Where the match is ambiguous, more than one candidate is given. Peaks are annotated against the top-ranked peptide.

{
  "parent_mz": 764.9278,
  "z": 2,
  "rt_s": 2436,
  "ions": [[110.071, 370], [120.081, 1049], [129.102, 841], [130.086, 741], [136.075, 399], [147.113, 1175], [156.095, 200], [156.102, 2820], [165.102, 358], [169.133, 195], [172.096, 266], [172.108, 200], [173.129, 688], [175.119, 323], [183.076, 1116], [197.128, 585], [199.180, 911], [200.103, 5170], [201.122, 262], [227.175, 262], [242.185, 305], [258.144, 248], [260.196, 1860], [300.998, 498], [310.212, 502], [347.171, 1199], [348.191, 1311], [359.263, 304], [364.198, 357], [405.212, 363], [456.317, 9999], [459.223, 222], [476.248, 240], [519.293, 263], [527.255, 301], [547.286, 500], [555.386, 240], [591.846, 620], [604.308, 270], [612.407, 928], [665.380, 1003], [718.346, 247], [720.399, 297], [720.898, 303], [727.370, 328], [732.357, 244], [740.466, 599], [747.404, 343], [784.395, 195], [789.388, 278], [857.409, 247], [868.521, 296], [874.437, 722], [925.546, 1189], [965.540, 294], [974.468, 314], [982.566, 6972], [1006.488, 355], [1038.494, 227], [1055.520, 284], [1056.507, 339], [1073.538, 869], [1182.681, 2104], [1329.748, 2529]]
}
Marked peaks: 147.113 = y1 +K; 260.196 = y2 +L; 359.263 = y3 +V; 456.317 = y4 +P; 555.386 = y5 +V; 612.407 = y6 +G; 740.466 = y7 +Q; 868.521 = y8 +Q; 925.546 = y9 +G; 982.566 = y10 +G; 1182.681 = y11 +K[Lactyl]; 591.846 = y11^2; 1329.748 = y12 +F; 665.380 = y12^2; 200.103 = b2 +AQ; 347.171 = b3 +F; 547.286 = b4 +K[Lactyl]; 604.308 = b5 +G; 789.388 = b7 +GQ; 459.223 = b8^2 +Q; 974.468 = b9 +G; 1073.538 = b10 +V; 129.102 = y1-H2O; 130.086 = y1-NH3; 242.185 = y2-H2O; 965.540 = y10-NH3; 720.898 = y13-NH3^2; 183.076 = b2-NH3; 1055.520 = b10-H2O; 1056.507 = b10-NH3; 172.108 = a2; 519.293 = a4; 169.133 = int VP-CO; 197.128 = int VP; 258.144 = int K[Lactyl]G; 310.212 = int PVL; 348.191 = int FK[Lactyl]; 405.212 = int FK[Lactyl]G; 476.248 = int QFK[Lactyl]; 120.081 = F immonium
Interpretation: AQFK[Lactyl]GGQQGVPVLK (confidence 90%)
Formula: C69H113N19O20; Calculated monoisotopic mass: 1527.8409 Da; Mass error: +0.1 ppm; Bonds covered: 12 of 13

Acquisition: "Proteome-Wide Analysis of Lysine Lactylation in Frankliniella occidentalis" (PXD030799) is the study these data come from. Organism of origin: Frankliniella sp. BIOUG14947-G11. Sample conditions: material: whole insect; extract: anti-lactyllysine immunoaffinity enrichment. The digestion used trypsin. MS instrument: Q Exactive HF | fragmentation: HCD.